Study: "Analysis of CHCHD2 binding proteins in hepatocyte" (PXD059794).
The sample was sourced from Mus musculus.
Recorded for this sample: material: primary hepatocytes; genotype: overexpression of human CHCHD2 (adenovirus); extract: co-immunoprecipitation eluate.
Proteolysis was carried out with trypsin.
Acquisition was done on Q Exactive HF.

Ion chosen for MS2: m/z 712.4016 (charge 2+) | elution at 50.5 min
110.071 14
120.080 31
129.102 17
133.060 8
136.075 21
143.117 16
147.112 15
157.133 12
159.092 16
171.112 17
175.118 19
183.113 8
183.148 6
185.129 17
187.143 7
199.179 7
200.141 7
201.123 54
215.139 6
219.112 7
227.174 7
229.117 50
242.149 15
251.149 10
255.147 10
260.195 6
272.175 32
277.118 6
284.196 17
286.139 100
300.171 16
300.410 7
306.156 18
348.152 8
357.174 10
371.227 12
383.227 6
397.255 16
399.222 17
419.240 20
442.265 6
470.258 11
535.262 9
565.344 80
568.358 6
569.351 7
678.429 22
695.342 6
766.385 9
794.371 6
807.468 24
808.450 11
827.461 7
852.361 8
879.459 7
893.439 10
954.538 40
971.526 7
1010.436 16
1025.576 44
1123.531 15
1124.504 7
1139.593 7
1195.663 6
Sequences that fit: {"DLGLAFEIPAHIK": "99%"}
PTMs: none
Elemental formula: C67H106N16O18
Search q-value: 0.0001
Taxon: Mus musculus
What each peak is: b3 (286.139) | y5 (565.344) | a2 (201.123) | b2 (229.117) | y9 (1025.576) | y8 (954.538) | F immonium (120.080) | y7 (807.468) | y6 (678.429) | internal IPAH (419.240) | internal PAH (306.156) | internal LGL (284.196) | internal LG (171.112) | b4 (399.222) | y1-H2O (129.102) | internal LA (185.129) | internal LG-CO (143.117) | y3 (397.255) | y1 (147.112) | internal GLA (242.149) | H immonium (110.071) | internal LA-CO (157.133) | a4 (371.227) | b5 (470.258) | internal HI (251.149) | internal AFE (348.152) | internal AF (219.112) | y2 (260.195) | internal FE (277.118) | a5 (442.265)